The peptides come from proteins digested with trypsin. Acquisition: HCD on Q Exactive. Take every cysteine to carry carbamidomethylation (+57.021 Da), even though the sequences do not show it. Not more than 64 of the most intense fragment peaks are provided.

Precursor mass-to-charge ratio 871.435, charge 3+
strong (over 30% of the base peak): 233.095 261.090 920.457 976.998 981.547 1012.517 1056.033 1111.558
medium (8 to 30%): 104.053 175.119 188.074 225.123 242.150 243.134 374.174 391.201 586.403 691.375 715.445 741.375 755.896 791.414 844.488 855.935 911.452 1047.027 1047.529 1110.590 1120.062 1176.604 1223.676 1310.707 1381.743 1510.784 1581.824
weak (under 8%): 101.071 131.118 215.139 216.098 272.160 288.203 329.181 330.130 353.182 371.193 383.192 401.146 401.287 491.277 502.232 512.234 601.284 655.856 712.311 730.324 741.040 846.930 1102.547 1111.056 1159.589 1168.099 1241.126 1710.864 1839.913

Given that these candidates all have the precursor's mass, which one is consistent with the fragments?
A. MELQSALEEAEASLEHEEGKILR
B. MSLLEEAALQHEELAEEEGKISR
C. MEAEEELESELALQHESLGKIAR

MELQSALEEAEASLEHEEGKILR, listed as A. Per candidate, the matched b and y ions number 31 for A, 2 for B and 4 for C.

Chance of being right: 0.99
Ion assignments:
m/z 101.071: imm Q
m/z 104.053: imm M
m/z 175.119: y1
m/z 215.139: internal EL-CO
m/z 216.098: internal QS
m/z 225.123: internal EL-H2O
m/z 233.095: a2
m/z 242.150: internal LQ
m/z 243.134: internal EL
m/z 261.090: b2
m/z 272.160: internal SAL
m/z 288.203: y2
m/z 329.181: internal LQS
m/z 330.130: internal EEA
m/z 353.182: internal ELQ-H2O
m/z 371.193: internal ELQ
m/z 374.174: b3
m/z 401.287: y3
m/z 491.277: y8++
m/z 502.232: b4
m/z 586.403: y5
m/z 655.856: y11++
m/z 691.375: y12++
m/z 715.445: y6
m/z 755.896: y13++
m/z 791.414: y14++
m/z 844.488: y7
m/z 846.930: y15-H2O++
m/z 855.935: y15++
m/z 911.452: y16-H2O++
m/z 920.457: y16++
m/z 976.998: y17++
m/z 981.547: y8
m/z 1012.517: y18++
m/z 1047.027: y19-H2O++
m/z 1047.529: y19-NH3++
m/z 1056.033: y19++
m/z 1110.590: y9
m/z 1111.056: y20-H2O++
m/z 1111.558: y20-NH3++
m/z 1120.062: y20++
m/z 1168.099: y21-NH3++
m/z 1176.604: y21++
m/z 1223.676: y10
m/z 1241.126: y22++
m/z 1310.707: y11
m/z 1381.743: y12
m/z 1510.784: y13
m/z 1581.824: y14
m/z 1710.864: y15
m/z 1839.913: y16